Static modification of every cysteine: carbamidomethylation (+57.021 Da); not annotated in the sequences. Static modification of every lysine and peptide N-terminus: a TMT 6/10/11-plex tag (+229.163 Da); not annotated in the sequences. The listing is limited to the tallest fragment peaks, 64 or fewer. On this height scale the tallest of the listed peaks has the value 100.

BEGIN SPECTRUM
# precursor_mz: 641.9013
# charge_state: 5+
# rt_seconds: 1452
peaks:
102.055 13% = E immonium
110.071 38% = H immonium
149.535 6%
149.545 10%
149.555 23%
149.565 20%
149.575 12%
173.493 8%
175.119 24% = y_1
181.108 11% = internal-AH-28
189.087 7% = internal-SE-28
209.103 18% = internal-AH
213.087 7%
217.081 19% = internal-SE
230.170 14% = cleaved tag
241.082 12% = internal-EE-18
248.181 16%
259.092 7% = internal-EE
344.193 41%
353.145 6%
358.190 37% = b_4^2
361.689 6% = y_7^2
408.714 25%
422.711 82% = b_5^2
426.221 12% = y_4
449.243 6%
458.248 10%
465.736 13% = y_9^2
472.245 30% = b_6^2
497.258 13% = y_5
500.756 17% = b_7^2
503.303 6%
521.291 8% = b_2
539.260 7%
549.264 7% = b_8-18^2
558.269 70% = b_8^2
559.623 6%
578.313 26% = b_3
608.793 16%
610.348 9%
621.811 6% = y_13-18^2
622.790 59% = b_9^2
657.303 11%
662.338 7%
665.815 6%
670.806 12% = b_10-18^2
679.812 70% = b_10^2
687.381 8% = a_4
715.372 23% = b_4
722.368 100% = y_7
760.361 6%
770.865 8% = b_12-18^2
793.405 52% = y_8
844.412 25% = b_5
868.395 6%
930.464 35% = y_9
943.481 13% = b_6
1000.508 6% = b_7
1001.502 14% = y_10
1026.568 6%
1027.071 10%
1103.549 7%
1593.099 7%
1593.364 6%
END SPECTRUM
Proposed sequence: YQGHEVGDENISEEEGTTAHAPQAGGHR
Confidence in the match: confident, 99%
Formula: C130[13C]4H202N41[15N]O50
Calculated mass: 3204.4659 Da
Matched intensity: 75%
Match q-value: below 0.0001
Precursor neutral mass: 3204.470 Da
Residues the ladder does not order: Y1-Q2, I11-T18, P22-Q23, G25-H27

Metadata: The sample was sourced from Sus scrofa domesticus. Experimental condition: strain: Large White; material: myocardial tissue. The proteins had been digested by trypsin. Instrument and fragmentation method: Orbitrap Fusion, HCD.